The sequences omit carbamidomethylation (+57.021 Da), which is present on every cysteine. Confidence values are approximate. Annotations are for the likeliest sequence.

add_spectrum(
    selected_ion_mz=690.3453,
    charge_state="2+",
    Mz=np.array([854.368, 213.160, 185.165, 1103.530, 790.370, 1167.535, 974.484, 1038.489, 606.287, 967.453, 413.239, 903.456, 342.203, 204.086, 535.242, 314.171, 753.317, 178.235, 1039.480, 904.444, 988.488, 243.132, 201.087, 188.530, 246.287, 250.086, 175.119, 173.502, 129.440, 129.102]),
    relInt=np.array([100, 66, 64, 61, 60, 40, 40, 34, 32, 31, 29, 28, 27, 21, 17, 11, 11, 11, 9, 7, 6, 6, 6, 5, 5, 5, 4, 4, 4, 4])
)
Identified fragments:
854.368 y8
213.160 b2
185.165 a2
1103.530 y11-CH4SO
790.370 y8-CH4SO
1167.535 y11
1038.489 y10
606.287 y6
967.453 y9
413.239 b4
903.456 y9-CH4SO
342.203 b3
535.242 y5
314.171 internal-LEA
753.317 y7
243.132 internal-LE
201.087 internal-EA
175.119 y1
Sequences that fit:
#1 VLEAITM[Oxidation]AGESSR | 99%
Calculated monoisotopic mass: 1378.6762 Da | Mass error: -0.1 ppm | Neutral mass: 1378.676 Da

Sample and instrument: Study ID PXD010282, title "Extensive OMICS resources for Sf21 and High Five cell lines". Species listed for the study: Spodoptera frugiperda and Trichoplusia ni. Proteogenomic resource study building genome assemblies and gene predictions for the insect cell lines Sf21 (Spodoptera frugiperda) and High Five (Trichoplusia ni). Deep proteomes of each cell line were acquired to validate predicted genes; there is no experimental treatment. The digesting enzyme was trypsin. Processing: isotope clusters collapsed and converted to charge 1; other peaks left as measured.